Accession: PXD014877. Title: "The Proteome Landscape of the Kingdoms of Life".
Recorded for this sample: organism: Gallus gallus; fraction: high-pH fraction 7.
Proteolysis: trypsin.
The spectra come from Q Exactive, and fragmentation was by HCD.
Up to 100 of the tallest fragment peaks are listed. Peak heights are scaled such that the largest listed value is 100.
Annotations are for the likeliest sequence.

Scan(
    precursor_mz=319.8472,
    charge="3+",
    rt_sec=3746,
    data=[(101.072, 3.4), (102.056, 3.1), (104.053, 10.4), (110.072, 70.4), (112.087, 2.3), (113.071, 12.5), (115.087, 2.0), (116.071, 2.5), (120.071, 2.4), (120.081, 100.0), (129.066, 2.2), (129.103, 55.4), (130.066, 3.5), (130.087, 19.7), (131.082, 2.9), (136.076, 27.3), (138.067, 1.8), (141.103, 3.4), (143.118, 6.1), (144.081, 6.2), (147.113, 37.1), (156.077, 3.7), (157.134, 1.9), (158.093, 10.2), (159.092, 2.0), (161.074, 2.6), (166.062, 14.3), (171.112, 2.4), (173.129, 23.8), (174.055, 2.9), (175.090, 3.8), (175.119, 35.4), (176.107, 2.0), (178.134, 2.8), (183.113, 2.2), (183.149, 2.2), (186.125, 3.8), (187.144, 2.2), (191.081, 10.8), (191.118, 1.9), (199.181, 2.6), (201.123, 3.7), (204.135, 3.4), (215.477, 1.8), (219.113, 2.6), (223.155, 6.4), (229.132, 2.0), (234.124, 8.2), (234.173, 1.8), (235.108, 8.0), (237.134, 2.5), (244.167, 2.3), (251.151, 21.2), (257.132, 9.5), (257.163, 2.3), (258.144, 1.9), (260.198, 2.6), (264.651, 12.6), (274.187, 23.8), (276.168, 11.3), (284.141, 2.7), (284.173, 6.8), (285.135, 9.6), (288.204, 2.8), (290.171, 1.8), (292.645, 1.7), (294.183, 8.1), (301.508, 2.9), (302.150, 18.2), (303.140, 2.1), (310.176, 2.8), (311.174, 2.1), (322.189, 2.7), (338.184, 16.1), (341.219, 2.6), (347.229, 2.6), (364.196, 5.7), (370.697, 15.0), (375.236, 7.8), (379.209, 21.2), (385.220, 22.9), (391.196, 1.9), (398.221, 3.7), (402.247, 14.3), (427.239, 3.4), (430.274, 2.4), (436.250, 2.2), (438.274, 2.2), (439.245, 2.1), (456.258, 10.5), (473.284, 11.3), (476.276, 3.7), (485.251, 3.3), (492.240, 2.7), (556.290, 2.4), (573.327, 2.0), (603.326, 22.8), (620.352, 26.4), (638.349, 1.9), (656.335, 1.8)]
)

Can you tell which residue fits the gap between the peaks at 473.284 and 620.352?
The interval measures 147.068 and matches phenylalanine (F), residue mass 147.068.

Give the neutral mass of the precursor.
It comes to 956.520 Da, via (m/z − 1.00728) × 3.

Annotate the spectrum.
m/z 101.07: imm. Q
m/z 110.07: imm. H
m/z 112.09: imm. R-NH3
m/z 120.08: imm. F
m/z 158.09: y1-NH3
m/z 173.13: a2
m/z 175.12: y1
m/z 183.11: b2-H2O
m/z 191.12: FA-CO internal
m/z 201.12: b2
m/z 219.11: FA internal
m/z 223.16: LH-CO internal
m/z 234.12: b4-H2O^2
m/z 251.15: LH internal
m/z 257.16: y2-NH3
m/z 274.19: y2
m/z 285.14: HF internal
m/z 338.18: b3
m/z 370.70: y6-NH3^2
m/z 379.21: y6^2
m/z 385.22: y3-NH3
m/z 398.22: LHF internal
m/z 402.25: y3
m/z 427.24: y7-NH3^2
m/z 456.26: y4-NH3
m/z 473.28: y4
m/z 485.25: b4
m/z 556.29: b5
m/z 603.33: y5-NH3
m/z 620.35: y5

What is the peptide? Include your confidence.
SLHFAQVR (99%)

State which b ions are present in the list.
b2, b3, b4 and b5.

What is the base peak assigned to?
The peak at m/z 120.081 is assigned to imm. F, which represents the immonium ion of phenylalanine.